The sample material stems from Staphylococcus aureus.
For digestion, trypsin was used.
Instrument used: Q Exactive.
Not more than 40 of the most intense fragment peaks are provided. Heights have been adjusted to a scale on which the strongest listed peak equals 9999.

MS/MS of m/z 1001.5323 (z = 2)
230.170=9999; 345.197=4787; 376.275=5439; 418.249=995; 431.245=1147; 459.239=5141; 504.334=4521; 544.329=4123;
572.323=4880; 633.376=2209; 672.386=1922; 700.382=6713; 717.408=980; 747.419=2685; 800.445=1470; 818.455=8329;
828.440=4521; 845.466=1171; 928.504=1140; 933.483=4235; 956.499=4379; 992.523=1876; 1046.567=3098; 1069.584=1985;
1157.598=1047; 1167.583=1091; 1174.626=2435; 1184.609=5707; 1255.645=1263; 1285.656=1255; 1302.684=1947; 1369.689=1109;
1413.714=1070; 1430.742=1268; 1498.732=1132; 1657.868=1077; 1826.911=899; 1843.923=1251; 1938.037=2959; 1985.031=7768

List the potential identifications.
1. [TMT6plex]-DNLQQQLDANEQK[TMT6plex] (high)

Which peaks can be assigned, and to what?
| m/z | ion |
|---|---|
| 230.170 | intact tag |
| 345.197 | b1 |
| 376.275 | y1 |
| 431.245 | a2 |
| 459.239 | b2 |
| 504.334 | y2 |
| 544.329 | a3 |
| 572.323 | b3 |
| 633.376 | y3 |
| 672.386 | a4 |
| 700.382 | b4 |
| 747.419 | y4 |
| 800.445 | y5-H2O |
| 818.455 | y5 |
| 828.440 | b5 |
| 928.504 | a6 |
| 933.483 | y6 |
| 956.499 | b6 |
| 992.523 | precursor-H2O++ |
| 1046.567 | y7 |
| 1069.584 | b7 |
| 1157.598 | y8-NH3 |
| 1167.583 | b8-NH3 |
| 1174.626 | y8 |
| 1184.609 | b8 |
| 1255.645 | b9 |
| 1285.656 | y9-NH3 |
| 1302.684 | y9 |
| 1369.689 | b10 |
| 1413.714 | y10-NH3 |
| 1430.742 | y10 |
| 1498.732 | b11 |
| 1657.868 | y12 |

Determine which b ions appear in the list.
b1, b2, b3, b4, b5, b6, b7, b8, b9, b10 and b11.

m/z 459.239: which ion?
m/z 459.239 is b2: the first 2 residues (DN), charge 1+.